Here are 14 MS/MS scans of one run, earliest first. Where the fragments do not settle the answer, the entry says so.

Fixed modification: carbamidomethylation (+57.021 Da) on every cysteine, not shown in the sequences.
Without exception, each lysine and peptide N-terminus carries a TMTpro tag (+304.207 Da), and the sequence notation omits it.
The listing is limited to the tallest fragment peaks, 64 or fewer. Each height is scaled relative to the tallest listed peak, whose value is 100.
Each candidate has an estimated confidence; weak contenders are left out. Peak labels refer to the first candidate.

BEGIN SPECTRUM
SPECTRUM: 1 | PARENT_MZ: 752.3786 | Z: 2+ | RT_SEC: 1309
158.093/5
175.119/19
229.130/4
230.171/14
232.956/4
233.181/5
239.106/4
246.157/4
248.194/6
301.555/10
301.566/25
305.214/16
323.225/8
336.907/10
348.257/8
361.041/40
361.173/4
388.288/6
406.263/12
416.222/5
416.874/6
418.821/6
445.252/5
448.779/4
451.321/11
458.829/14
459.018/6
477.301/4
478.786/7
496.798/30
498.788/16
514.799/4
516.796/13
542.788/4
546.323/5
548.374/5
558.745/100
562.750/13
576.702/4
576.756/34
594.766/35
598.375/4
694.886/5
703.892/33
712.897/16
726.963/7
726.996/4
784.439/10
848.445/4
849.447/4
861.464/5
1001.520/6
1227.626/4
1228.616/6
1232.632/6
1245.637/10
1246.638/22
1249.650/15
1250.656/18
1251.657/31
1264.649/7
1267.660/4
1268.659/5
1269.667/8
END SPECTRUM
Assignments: 158.093 (y1-NH3), 175.119 (y1), 229.130 (y2-NH3), 246.157 (y2), 305.214 (intact tag), 406.263 (b1), 445.252 (y4), 477.301 (b2), 546.323 (b3-H3PO4), 848.445 (b6-H3PO4), 849.447 (b6-H3PO4 isotope)
Peptide candidates:
* TAS(ph)TNSIAQAR [0.75]
* TAST(ph)NSIAQAR [0.10]
The site of the modification is ambiguous.
Measured neutral mass: 1502.743 Da

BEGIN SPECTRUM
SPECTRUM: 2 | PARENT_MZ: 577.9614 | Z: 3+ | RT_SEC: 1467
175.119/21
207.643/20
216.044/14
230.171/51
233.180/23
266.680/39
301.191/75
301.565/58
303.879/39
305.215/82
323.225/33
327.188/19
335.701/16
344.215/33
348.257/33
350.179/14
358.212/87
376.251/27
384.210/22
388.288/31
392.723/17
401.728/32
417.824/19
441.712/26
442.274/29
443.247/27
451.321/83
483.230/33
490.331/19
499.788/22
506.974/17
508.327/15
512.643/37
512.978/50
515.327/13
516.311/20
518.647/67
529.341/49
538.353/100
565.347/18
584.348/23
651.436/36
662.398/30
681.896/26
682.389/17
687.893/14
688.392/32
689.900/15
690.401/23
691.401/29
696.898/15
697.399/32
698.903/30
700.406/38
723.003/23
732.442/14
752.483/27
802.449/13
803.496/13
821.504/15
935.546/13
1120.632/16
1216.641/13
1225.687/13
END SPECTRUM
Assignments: 266.680 (b2++), 301.191 (b3-H3PO4++), 305.215 (intact tag), 348.257 (a1), 350.179 (b3++), 358.212 (b4-H3PO4++), 376.251 (b1), 441.712 (b5-H3PO4++), 451.321 (y1), 515.327 (b2-NH3), 538.353 (y2), 651.436 (y3), 752.483 (y4), 821.504 (y5-H3PO4), 935.546 (y6-H3PO4)
Peptide candidates:
* ARS(ph)NS(ph)TLSK [0.65]
* ARS(ph)NST(ph)LSK [0.30]
The site of the modification is ambiguous.
Measured neutral mass: 1730.862 Da

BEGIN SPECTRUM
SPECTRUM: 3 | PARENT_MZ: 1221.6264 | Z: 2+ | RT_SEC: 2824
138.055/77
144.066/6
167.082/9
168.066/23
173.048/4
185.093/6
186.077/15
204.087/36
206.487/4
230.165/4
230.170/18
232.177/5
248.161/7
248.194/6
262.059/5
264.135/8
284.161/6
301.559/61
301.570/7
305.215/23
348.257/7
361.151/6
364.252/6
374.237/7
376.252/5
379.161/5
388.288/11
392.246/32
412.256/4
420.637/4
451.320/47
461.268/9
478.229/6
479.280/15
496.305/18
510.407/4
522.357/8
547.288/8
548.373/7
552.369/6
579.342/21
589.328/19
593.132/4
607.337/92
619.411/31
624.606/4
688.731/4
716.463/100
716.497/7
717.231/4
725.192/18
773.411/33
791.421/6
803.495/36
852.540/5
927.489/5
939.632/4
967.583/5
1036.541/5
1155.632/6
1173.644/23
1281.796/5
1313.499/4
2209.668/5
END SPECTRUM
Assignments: 167.082 (PS-H2O internal), 185.093 (PS internal), 305.215 (intact tag), 364.252 (a1), 392.246 (b1), 451.320 (y1), 461.268 (b2-H2O), 479.280 (b2), 522.357 (y2), 579.342 (a3), 589.328 (b3-H2O), 607.337 (b3), 619.411 (y3), 716.463 (y4), 773.411 (b5-H2O), 791.421 (b5), 803.495 (y5), 1155.632 (y9-H2O), 1173.644 (y9)
Peptide candidates:
* SSQPSPT(ph)TVPASDSPPAK [0.45]
* SSQPS(ph)PTTVPASDSPPAK [0.30]
* SSQPSPTT(ph)VPASDSPPAK [0.25]
The site of the modification is ambiguous.
Measured neutral mass: 2441.238 Da

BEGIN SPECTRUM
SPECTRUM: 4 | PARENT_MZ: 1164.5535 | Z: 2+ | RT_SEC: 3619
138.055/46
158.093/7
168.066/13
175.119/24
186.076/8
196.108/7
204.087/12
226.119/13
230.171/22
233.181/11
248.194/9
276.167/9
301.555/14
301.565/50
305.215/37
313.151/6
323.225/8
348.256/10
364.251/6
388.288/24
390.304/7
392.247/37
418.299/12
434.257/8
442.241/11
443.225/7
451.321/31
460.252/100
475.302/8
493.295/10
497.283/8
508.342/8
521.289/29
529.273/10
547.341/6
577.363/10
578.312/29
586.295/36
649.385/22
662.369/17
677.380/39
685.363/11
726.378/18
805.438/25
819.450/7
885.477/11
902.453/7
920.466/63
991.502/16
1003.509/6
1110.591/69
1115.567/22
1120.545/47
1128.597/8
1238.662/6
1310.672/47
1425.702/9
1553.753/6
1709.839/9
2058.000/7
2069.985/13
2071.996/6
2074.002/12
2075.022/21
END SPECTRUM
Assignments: 158.093 (y1-NH3), 175.119 (y1), 226.119 (PQ internal), 276.167 (y2), 305.215 (intact tag), 313.151 (PQS internal), 364.251 (a1), 392.247 (b1), 442.241 (y4-H2O), 443.225 (y4-NH3), 460.252 (y4), 493.295 (a2), 521.289 (b2), 529.273 (y5-H3PO4), 578.312 (b3), 586.295 (y6-H3PO4), 649.385 (a4), 677.380 (b4), 685.363 (y7-H3PO4), 805.438 (b5), 885.477 (y9-H3PO4), 902.453 (b6-H2O), 920.466 (b6), 991.502 (b7), 1110.591 (y11-H3PO4), 1115.567 (parent-H3PO4++), 1120.545 (b8), 1310.672 (y13-H3PO4), 1425.702 (y14-H3PO4), 1553.753 (y15-H3PO4), 1709.839 (y17-H3PO4)
Peptide candidates:
* SEGVQDAEPQSLVGS(ph)PSTR [0.99]
PTMs: phosphorylation on S15
Backbone bonds with an ion: 11 of 18
Measured neutral mass: 2327.092 Da

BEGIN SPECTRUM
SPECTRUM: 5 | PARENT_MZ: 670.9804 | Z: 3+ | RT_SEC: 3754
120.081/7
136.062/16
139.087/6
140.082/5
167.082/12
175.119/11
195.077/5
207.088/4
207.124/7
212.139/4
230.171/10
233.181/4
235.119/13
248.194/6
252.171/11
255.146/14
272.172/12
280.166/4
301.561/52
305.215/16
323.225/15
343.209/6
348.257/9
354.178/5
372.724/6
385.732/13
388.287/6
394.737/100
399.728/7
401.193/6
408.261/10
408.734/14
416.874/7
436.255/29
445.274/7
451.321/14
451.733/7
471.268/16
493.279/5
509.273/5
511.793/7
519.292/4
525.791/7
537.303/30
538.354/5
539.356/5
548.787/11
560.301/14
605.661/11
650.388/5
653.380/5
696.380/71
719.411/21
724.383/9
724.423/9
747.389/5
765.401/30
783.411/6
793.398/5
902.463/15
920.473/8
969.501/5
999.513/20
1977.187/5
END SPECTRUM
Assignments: 175.119 (y1), 255.146 (y2-NH3), 272.172 (y2), 305.215 (intact tag), 343.209 (y3), 354.178 (PQGA internal), 408.261 (a1), 436.255 (b1), 451.733 (y9-H3PO4++), 471.268 (y5), 519.292 (b2-H2O), 525.791 (b7-H3PO4++), 537.303 (b2), 548.787 (y11-H3PO4++), 650.388 (b3), 696.380 (y7), 719.411 (b4-H3PO4), 765.401 (y8-H3PO4), 902.463 (y9-H3PO4), 999.513 (y10-H3PO4)
Peptide candidates:
* MTLS(ph)PPHS(ph)PQGAAPR [0.99]
PTMs: phosphorylation on S4 and phosphorylation on S8
Backbone bonds with an ion: 8 of 14
Measured neutral mass: 2009.919 Da

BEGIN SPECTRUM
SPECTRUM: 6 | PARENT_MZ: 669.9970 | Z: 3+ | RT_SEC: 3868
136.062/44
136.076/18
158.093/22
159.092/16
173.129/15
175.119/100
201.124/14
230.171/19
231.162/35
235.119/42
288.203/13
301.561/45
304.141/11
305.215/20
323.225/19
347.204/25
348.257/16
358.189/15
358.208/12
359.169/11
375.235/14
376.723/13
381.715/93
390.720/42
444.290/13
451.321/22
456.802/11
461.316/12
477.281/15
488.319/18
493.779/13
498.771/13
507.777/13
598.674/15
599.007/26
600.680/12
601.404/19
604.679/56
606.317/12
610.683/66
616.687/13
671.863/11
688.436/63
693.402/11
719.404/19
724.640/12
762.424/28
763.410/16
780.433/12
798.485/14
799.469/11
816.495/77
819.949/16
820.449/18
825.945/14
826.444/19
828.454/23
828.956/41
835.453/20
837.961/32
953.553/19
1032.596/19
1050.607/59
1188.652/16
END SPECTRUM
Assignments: 136.076 (imm Y), 158.093 (y1-NH3), 175.119 (y1), 231.162 (b1++), 288.203 (y2), 305.215 (intact tag), 347.204 (b3-H3PO4++), 358.208 (y3-NH3), 375.235 (y3), 461.316 (b1), 477.281 (y8++), 488.319 (y4), 601.404 (y5), 688.436 (y6), 693.402 (b3-H3PO4), 798.485 (y7-H2O), 799.469 (y7-NH3), 816.495 (y7), 953.553 (y8), 1032.596 (y9-H2O), 1050.607 (y9)
Peptide candidates:
* RYS(ph)S(ph)PHQSLLSIR [0.99]
PTMs: phosphorylation on S3 and phosphorylation on S4
Backbone bonds with an ion: 10 of 12
Measured neutral mass: 2006.969 Da

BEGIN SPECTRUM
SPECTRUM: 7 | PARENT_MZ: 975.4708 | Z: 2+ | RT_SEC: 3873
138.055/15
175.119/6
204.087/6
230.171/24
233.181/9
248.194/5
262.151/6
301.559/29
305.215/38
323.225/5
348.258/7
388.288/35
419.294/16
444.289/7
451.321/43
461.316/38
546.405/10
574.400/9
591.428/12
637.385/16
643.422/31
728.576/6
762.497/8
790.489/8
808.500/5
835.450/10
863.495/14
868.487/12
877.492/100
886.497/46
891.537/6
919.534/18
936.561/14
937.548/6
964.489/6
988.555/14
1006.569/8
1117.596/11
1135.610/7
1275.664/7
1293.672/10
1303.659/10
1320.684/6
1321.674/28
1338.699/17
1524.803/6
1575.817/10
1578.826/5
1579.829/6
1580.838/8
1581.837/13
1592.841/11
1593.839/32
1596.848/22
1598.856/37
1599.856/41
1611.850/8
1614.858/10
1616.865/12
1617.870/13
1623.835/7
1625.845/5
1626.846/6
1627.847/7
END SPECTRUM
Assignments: 305.215 (intact tag), 451.321 (y1), 461.316 (b1), 546.405 (a2), 574.400 (b2), 637.385 (y3), 643.422 (b3-H3PO4), 790.489 (b4-H3PO4), 835.450 (y5-H3PO4), 919.534 (b5-H3PO4), 964.489 (y6-H3PO4)
Peptide candidates:
* RLS(ph)FES(ph)EGEK [0.99]
PTMs: phosphorylation on S3 and phosphorylation on S6
Backbone bonds with an ion: 4 of 9
Measured neutral mass: 1948.927 Da

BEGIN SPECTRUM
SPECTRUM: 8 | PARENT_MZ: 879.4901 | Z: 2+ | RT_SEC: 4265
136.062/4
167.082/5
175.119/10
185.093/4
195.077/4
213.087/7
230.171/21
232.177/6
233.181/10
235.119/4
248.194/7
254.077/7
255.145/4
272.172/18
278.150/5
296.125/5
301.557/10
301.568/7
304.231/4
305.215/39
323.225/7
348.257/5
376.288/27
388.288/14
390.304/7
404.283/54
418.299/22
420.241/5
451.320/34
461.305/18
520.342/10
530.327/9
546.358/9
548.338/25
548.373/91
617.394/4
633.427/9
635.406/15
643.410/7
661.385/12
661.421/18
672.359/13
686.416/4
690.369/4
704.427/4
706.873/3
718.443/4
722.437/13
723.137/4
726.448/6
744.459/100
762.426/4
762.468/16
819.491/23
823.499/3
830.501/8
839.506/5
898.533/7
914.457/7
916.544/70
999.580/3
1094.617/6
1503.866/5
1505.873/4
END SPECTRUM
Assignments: 167.082 (PS-H2O internal), 185.093 (PS internal), 305.215 (intact tag), 376.288 (a1), 404.283 (b1), 451.320 (y1), 461.305 (b2), 520.342 (a3), 530.327 (b3-H2O), 548.338 (b3), 548.373 (y2), 617.394 (y3-H2O), 633.427 (a4), 635.406 (y3), 643.410 (b4-H2O), 661.421 (b4), 704.427 (y4-H2O), 722.437 (y4), 744.459 (b5-H3PO4), 819.491 (y5), 830.501 (parent-H3PO4++), 898.533 (y6-H2O), 916.544 (y6), 999.580 (y7-H3PO4)
Peptide candidates:
* VGSLT(ph)PPSSPK [0.99]
PTMs: phosphorylation on T5
Backbone bonds with an ion: 10 of 10
Measured neutral mass: 1756.966 Da

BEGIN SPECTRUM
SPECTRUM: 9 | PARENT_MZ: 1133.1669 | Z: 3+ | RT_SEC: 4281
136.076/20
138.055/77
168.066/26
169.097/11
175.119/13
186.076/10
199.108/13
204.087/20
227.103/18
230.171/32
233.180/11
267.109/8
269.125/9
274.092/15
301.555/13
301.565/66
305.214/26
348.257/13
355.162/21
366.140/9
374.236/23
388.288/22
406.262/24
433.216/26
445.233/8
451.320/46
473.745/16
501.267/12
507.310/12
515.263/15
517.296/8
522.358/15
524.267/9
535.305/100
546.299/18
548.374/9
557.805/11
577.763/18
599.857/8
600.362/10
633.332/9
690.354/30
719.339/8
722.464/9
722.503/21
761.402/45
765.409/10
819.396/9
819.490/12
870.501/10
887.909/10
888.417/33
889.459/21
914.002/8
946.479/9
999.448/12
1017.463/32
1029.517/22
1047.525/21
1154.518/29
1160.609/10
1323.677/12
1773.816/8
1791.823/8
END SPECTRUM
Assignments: 136.076 (imm Y), 175.119 (y1), 199.108 (EP-CO internal), 227.103 (EP internal), 267.109 (HE internal), 305.214 (intact tag), 355.162 (PEQ internal), 406.262 (b1), 433.216 (y4), 507.310 (a2), 517.296 (b2-H2O), 535.305 (b2), 546.299 (y5), 577.763 (y11-H3PO4++), 633.332 (y6), 690.354 (y7), 761.402 (b4), 819.396 (y8), 888.417 (y9-H3PO4), 889.459 (b5), 946.479 (b6), 1017.463 (y10-H3PO4), 1029.517 (b7-H2O), 1047.525 (b7), 1154.518 (y11-H3PO4), 1160.609 (b8), 1323.677 (b9)
Peptide candidates:
* TEPEQGTLYS(ph)PEQTSLHES(ph)EGSLGNSR [0.40]
* TEPEQGTLYSPEQTS(ph)LHES(ph)EGSLGNSR [0.35]
* TEPEQGTLYSPEQT(ph)SLHES(ph)EGSLGNSR [0.20]
The site of the modification is ambiguous.
Measured neutral mass: 3396.479 Da

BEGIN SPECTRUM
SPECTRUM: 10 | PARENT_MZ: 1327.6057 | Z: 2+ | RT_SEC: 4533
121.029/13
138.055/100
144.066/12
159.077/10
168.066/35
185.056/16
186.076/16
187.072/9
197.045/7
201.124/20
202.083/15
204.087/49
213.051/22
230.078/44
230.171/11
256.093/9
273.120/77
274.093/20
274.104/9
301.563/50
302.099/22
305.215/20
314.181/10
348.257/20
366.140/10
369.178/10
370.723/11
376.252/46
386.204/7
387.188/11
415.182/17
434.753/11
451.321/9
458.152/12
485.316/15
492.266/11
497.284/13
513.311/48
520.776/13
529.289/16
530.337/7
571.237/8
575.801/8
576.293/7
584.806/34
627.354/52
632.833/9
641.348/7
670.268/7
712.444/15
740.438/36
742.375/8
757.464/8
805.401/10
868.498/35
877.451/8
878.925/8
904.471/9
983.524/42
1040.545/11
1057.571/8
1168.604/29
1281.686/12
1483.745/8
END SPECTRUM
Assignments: 202.083 (y2-H3PO4), 256.093 (DTG-H2O internal), 273.120 (y3-H3PO4), 274.104 (DTG internal), 302.099 (GED internal), 305.215 (intact tag), 348.257 (a1), 376.252 (b1), 386.204 (y4-H3PO4), 387.188 (TGDL internal), 415.182 (DLGE internal), 485.316 (a2), 513.311 (b2), 627.354 (b3), 712.444 (a4), 740.438 (b4), 742.375 (b11++), 868.498 (b5), 878.925 (b14++), 983.524 (b6), 1040.545 (b7), 1168.604 (b8), 1281.686 (b9), 1483.745 (b11)
Peptide candidates:
* AHNLQDGQLSDTGDLGEDIAS(ph)N [0.98]
PTMs: phosphorylation on S21
Backbone bonds with an ion: 11 of 21
Measured neutral mass: 2653.197 Da

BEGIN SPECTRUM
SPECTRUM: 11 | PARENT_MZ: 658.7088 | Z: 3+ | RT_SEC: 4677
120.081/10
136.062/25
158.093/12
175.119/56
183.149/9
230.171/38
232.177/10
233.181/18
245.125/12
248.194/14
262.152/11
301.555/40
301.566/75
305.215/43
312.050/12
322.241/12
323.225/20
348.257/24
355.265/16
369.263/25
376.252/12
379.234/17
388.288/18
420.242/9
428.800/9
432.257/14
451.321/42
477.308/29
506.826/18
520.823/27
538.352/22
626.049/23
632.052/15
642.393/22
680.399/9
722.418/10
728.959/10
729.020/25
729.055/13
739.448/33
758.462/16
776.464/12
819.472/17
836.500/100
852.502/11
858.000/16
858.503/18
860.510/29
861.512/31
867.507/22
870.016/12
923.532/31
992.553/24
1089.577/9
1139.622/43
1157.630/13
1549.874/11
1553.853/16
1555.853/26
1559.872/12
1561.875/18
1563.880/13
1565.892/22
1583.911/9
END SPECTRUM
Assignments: 120.081 (imm F), 158.093 (y1-NH3), 175.119 (y1), 245.125 (y2-NH3), 262.152 (y2), 305.215 (intact tag), 369.263 (b1++), 379.234 (PPLA internal), 432.257 (y4), 477.308 (b3-H3PO4++), 520.823 (b4-H3PO4++), 626.049 (parent-H3PO4+++), 642.393 (y6), 722.418 (y7-NH3), 739.448 (y7), 758.462 (b9-H3PO4++), 819.472 (y8-NH3), 836.500 (y8), 923.532 (y9), 992.553 (y10-H3PO4), 1139.622 (y11-H3PO4)
Peptide candidates:
* KFS(ph)SPPPLAVSR [0.95]
PTMs: phosphorylation on S3
Backbone bonds with an ion: 8 of 11
Measured neutral mass: 1973.105 Da

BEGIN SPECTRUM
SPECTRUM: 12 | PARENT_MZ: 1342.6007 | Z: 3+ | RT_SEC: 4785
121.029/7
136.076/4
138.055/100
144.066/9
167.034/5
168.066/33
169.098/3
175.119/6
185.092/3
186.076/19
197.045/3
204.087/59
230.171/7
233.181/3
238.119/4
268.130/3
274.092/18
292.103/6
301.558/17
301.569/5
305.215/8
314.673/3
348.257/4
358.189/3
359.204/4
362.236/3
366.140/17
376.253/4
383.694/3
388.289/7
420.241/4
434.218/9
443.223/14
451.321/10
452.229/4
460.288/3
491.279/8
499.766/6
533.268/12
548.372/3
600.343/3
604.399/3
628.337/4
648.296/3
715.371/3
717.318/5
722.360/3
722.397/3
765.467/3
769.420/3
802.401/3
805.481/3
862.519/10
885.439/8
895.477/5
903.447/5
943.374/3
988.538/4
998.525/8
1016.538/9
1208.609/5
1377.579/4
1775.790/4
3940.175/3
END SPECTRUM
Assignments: 136.076 (imm Y), 175.119 (y1), 305.215 (intact tag), 314.673 (b3++), 358.189 (b4++), 359.204 (y3), 362.236 (b1), 443.223 (b6-H2O++), 452.229 (b6++), 491.279 (b2), 499.766 (b7-H2O++), 533.268 (y5), 600.343 (a3), 628.337 (b3), 648.296 (y6), 715.371 (b4), 717.318 (y7-H3PO4), 802.401 (b5), 885.439 (b6-H2O), 903.447 (b6), 988.538 (a7), 998.525 (b7-H2O), 1016.538 (b7), 1377.579 (y13-H3PO4), 1775.790 (y17-H3PO4)
Peptide candidates:
* GEHSSTLPASTPSYTSGTSPTSLSSLEEDS(ph)DSSPSR [0.80]
Measured neutral mass: 4024.780 Da

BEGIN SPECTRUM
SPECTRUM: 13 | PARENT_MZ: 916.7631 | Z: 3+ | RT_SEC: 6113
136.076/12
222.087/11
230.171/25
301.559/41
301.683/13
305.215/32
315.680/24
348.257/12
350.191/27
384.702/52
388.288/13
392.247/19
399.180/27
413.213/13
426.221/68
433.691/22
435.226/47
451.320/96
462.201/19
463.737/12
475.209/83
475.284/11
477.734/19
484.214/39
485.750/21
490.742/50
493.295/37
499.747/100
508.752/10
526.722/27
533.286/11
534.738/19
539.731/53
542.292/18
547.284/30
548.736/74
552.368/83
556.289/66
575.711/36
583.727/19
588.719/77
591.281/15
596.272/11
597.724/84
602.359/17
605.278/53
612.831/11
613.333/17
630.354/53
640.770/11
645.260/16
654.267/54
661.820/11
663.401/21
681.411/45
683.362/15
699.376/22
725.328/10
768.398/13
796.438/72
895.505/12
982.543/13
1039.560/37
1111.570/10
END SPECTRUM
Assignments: 305.215 (intact tag), 315.680 (b3++), 350.191 (b4-H3PO4++), 392.247 (b1), 399.180 (b4++), 433.691 (b5-H3PO4++), 451.320 (y1), 475.284 (b2-H2O), 484.214 (b6-H3PO4++), 493.295 (b2), 548.736 (b7-H3PO4++), 552.368 (y2), 588.719 (b7-H2O++), 597.724 (b7++), 602.359 (a3), 605.278 (b8-H3PO4++), 630.354 (b3), 645.260 (b8-H2O++), 654.267 (b8++), 661.820 (b9-H3PO4++), 663.401 (y3-H2O), 681.411 (y3), 699.376 (b4-H3PO4), 796.438 (y4), 895.505 (y5), 982.543 (y6), 1039.560 (y7)
Peptide candidates:
* STHS(ph)S(ph)TELLASMGSVDETK [0.90]
* STHS(ph)ST(ph)ELLASMGSVDETK [0.05]
The site of the modification is ambiguous.
PTMs: phosphorylation on S4 and phosphorylation on S5
Backbone bonds with an ion: 13 of 18
Measured neutral mass: 2747.267 Da

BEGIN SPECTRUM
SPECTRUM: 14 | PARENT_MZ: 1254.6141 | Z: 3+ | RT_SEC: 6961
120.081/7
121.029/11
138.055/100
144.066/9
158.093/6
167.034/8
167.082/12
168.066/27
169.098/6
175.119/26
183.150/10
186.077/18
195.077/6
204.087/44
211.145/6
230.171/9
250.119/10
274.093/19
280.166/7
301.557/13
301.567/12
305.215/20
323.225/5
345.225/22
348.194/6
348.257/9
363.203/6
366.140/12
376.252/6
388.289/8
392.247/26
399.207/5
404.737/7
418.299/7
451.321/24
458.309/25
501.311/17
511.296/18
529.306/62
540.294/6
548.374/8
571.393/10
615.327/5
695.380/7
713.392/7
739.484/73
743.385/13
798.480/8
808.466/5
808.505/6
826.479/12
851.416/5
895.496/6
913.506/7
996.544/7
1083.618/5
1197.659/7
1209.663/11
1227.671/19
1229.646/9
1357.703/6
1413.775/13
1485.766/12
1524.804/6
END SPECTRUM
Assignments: 158.093 (y1-NH3), 169.098 (PA internal), 175.119 (y1), 183.150 (PI-CO internal), 211.145 (PI internal), 305.215 (intact tag), 345.225 (y3), 348.194 (b4-H2O++), 392.247 (b1), 404.737 (b5-H2O++), 458.309 (y4), 501.311 (a2), 511.296 (b2-H2O), 529.306 (b2), 571.393 (y5), 615.327 (b9++), 695.380 (b4-H2O), 713.392 (b4), 739.484 (y7), 743.385 (b11++), 798.480 (a5), 808.466 (b5-H2O), 808.505 (y8-H3PO4), 826.479 (b5), 851.416 (b13-H3PO4++), 895.496 (b6-H2O), 913.506 (b6), 996.544 (b7-H2O), 1083.618 (y11-H3PO4), 1227.671 (y13-H3PO4), 1229.646 (b9), 1357.703 (b10), 1413.775 (y15-H3PO4), 1485.766 (b11)
Peptide candidates:
* SHPSLSTTNQQM(ox)S(ph)PIIQSVGSTSSS(ph)PALLGIR [0.95]
PTMs: oxidation on M12, phosphorylation on S13 and phosphorylation on S25
Backbone bonds with an ion: 13 of 31
Measured neutral mass: 3760.820 Da

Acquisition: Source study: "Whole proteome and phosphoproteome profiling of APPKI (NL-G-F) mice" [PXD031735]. In terms of species, the sample is from Mus musculus. Experimental condition: material: brain. The peptides come from proteins digested with trypsin. MS2 spectra: HCD, acquired on Q Exactive HF.